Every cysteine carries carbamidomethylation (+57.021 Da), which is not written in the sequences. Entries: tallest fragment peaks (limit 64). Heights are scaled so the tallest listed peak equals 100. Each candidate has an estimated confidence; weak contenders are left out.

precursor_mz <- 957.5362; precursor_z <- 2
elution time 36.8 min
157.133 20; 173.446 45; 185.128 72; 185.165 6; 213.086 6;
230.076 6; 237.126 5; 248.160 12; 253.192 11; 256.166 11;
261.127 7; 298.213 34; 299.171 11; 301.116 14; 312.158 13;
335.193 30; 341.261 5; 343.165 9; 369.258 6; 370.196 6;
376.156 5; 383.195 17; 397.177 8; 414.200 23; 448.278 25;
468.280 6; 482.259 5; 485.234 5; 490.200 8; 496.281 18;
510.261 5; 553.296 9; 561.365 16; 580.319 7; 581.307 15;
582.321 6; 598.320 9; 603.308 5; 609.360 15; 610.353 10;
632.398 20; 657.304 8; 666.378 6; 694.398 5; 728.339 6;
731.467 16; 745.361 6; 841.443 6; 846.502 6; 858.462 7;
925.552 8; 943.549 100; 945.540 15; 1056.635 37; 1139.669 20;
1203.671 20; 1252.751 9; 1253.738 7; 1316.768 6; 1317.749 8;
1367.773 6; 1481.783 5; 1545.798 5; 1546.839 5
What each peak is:
  248.160 y2
  335.193 y3
  448.278 y4
  561.365 y5
  632.398 y6
  731.467 y7
  846.502 y8
  943.549 y9
  1056.635 y10
  1203.671 y11
  1316.768 y12
  185.128 b2
  298.213 b3
  598.320 b6
  1139.669 y11-CH4SO
  1252.751 y12-CH4SO
  1367.773 y13-CH4SO
  580.319 b6-H2O
  157.133 a2
  213.086 internal-PD
  230.076 internal-ND
  256.166 internal-ALA
  261.127 internal-LM[Oxidation]
  299.171 internal-LAN
  301.116 internal-AND
  312.158 internal-PDV
  376.156 internal-DLM[Oxidation]
  383.195 internal-PDVA
  414.200 internal-LAND
  490.200 internal-NDLM[Oxidation]
  496.281 internal-PDVAL
  609.360 internal-PDVALL
Ranking:
1. IALANDLM[Oxidation]LPDVALLSTK (99%)
Mods: oxidation on M8 | Explained intensity: 70% | Bonds covered: 13 of 17 | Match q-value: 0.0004 | Precursor neutral mass: 1913.058 Da

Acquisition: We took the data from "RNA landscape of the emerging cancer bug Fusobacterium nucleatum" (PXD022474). Organism: Fusobacterium nucleatum subsp. nucleatum ATCC 23726. Sample conditions: strain: ATCC 23726. Digestion of the proteins employed trypsin. For these measurements the instrument was Orbitrap Fusion and fragmentation was done by HCD.